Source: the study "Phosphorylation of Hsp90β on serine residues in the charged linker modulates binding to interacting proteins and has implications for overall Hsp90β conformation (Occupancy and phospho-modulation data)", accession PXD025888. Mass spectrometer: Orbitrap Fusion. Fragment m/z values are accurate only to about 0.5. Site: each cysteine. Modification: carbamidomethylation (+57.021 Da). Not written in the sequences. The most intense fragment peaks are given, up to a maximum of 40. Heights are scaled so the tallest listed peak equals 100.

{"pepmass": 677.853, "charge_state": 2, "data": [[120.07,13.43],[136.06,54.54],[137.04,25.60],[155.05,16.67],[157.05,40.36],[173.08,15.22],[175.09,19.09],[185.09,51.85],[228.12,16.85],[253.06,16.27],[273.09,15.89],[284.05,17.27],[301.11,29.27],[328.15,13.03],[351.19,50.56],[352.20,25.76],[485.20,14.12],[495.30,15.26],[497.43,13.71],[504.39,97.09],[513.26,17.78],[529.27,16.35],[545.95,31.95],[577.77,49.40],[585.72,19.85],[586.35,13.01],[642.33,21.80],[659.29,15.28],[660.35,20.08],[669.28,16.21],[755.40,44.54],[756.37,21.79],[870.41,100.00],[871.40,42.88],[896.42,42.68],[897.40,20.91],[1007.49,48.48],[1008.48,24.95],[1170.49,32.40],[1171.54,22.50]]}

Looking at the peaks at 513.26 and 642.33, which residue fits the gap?
Difference 129.07, in line with glutamate (E) (residue mass 129.04).

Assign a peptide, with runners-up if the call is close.
AIYHDLEQSIR(+10.01)
Confidence: 0.99

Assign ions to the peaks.
  513.26 y4+
  642.33 y5+
  755.40 y6+
  870.41 y7+
  1007.49 y8+
  504.39 y8++
  1170.49 y9+
  485.20 b4+
  529.27 b9++
  157.05 a2+
  185.09 y1+ or b2+
  495.30 y4-H2O+ or y8-H2O++
  585.72 y9++ or b10++
  136.06 Y immonium
  756.37 y6+ isotope
  871.40 y7+ isotope
  1008.48 y8+ isotope
  1171.54 y9+ isotope